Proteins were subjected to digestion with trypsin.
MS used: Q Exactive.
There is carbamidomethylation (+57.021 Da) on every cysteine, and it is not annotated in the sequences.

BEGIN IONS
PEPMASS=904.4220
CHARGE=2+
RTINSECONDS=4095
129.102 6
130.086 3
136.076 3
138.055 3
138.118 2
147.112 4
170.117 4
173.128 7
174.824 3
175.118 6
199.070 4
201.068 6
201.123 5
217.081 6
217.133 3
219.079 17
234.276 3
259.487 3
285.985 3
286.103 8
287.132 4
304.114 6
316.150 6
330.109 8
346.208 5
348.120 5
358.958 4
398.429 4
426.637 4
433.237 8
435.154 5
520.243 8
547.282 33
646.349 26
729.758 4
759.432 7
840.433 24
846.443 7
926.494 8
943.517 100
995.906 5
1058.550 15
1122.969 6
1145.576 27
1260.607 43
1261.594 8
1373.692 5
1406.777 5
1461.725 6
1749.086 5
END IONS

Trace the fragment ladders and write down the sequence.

The precursor sits at m/z 904.4220 with charge 2+, so the neutral mass is 1806.829 Da.

From the C-terminus, the y series, with water plus one proton (19.018) as its origin:
y1 147.112: +128.094 = K
y3 346.208: +199.096 = a gap, perhaps A + Q
y4 433.237: +87.029 = S
y5 547.282: +114.045 = N
y6 646.349: +99.067 = V
y7 759.432: +113.083 = L/I
y9 943.517: +184.085 = a gap, perhaps P + S
y10 1058.550: +115.033 = D
y11 1145.576: +87.026 = S
y12 1260.607: +115.031 = D
y13 1373.692: +113.085 = L/I
From the final y ion to the whole peptide (MH+): 434.14 = residues not identified by this step

b series, read from the N-terminus, beginning at a proton (1.007):
b2 219.079: +218.072 = a gap, perhaps A + M(+15.99), or M + S
b3 348.120: +129.041 = E
b4 435.154: +87.034 = S

Reading, N- to C-terminus: [218.072]ESLDSD[184.085]LVNS[199.096]K (unresolved stretches are given as masses). Each L may be isoleucine.

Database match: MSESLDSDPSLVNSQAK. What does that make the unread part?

MS accounts for the 218.072 gap (calc. 218.073).
PS accounts for the 184.085 gap (calc. 184.085).
QA accounts for the 199.096 gap (calc. 199.096).
Whole peptide: calculated 1806.831 Da, measured 1806.829.

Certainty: 0.99
Assigned peaks:
- y9, 943.517
- y12, 1260.607
- y5, 547.282
- y11, 1145.576
- y6, 646.349
- b2, 219.079
- y10, 1058.550
- b3-H2O, 330.109
- int. SES-H2O, 286.103
- y4, 433.237
- y9-NH3, 926.494
- y7, 759.432
- int. SE, 217.081
- b2-H2O, 201.068
- y1-H2O, 129.102
- int. SES, 304.114
- int. SLD, 316.150
- y13, 1373.692
- b4, 435.154
- b3, 348.120
- y3, 346.208
- y2-NH3, 201.123
- int. SQA, 287.132
- int. SE-H2O, 199.070
- y1, 147.112
- y1-NH3, 130.086